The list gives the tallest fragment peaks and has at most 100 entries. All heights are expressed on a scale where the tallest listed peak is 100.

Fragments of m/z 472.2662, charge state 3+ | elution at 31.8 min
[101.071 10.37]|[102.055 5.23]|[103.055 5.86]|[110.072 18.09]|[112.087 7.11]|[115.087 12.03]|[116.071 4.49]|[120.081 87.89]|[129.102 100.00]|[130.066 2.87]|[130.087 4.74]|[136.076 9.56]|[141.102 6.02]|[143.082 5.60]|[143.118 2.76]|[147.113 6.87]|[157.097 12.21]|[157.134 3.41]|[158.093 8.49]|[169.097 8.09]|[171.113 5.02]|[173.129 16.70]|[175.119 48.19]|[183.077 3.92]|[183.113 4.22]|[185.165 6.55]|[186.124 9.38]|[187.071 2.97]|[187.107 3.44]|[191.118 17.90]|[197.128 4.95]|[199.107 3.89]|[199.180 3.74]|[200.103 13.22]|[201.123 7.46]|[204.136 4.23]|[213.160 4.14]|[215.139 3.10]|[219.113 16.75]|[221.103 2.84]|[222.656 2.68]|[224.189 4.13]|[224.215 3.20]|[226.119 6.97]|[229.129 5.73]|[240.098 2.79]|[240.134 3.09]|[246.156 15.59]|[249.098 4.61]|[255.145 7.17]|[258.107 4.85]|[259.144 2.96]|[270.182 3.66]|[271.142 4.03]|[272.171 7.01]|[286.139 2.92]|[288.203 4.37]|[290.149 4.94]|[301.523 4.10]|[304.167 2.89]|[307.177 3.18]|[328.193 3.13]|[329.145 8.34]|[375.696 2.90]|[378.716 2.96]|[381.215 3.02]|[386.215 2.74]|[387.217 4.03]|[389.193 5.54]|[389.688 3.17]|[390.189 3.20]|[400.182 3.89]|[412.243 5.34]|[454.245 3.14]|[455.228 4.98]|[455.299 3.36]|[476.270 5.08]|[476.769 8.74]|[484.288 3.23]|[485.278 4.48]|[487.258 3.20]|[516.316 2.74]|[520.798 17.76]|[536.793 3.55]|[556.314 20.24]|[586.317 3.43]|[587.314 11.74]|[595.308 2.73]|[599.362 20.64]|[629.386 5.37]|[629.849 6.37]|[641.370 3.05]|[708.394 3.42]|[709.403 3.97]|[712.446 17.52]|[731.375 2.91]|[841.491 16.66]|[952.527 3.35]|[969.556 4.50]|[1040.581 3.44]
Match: GVFAAQEIKPQAR
Probability: 0.99
Modified residues: none
Formula: C63H103N19O18
Error: +2.8 ppm
Matched intensity: 64%
Protein: Endonuclease NucS (nucS, A0ABY6IBR6)
Position in protein: 179-191
Taxon: Streptomyces peucetius
Assigned peaks: 175.119 = y1 +R | 246.156 = y2 +A | 599.362 = y5 +KPQ | 712.446 = y6 +I | 841.491 = y7 +E | 969.556 = y8 +Q | 485.278 = y8^2+ | 1040.581 = y9 +A | 520.798 = y9^2+ | 556.314 = y10^2+ +A | 629.849 = y11^2+ +F | 157.097 = b2 +GV | 304.167 = b3 +F | 158.093 = y1-17 | 229.129 = y2-17 | 454.245 = y4-17 | 412.243 = y7-18^2+ | 952.527 = y8-17 | 476.270 = y8-18^2+ | 476.769 = y8-17^2+ | 129.102 = a2 | 115.087 = internal AA-28 | 143.082 = internal AA | 191.118 = internal FA-28 | 200.103 = internal AQ | 219.113 = internal FA | 226.119 = internal PQ | 240.098 = internal QE-18 | 258.107 = internal QE | 271.142 = internal AAQ | 290.149 = internal FAA | 329.145 = internal AQE | 400.182 = internal AAQE | 101.071 = Imm-Q | 102.055 = Imm-E | 112.087 = Imm-R-17 | 120.081 = Imm-F

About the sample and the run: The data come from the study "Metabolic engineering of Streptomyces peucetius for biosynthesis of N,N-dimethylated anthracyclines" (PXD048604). Species: Streptomyces peucetius subsp. caesius. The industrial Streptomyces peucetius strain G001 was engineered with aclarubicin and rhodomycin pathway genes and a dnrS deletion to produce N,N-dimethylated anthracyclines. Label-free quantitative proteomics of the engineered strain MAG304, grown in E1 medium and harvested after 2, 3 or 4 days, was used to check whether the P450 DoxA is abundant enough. Digested with trypsin. The spectra come from Q Exactive HF, and fragmentation was by HCD.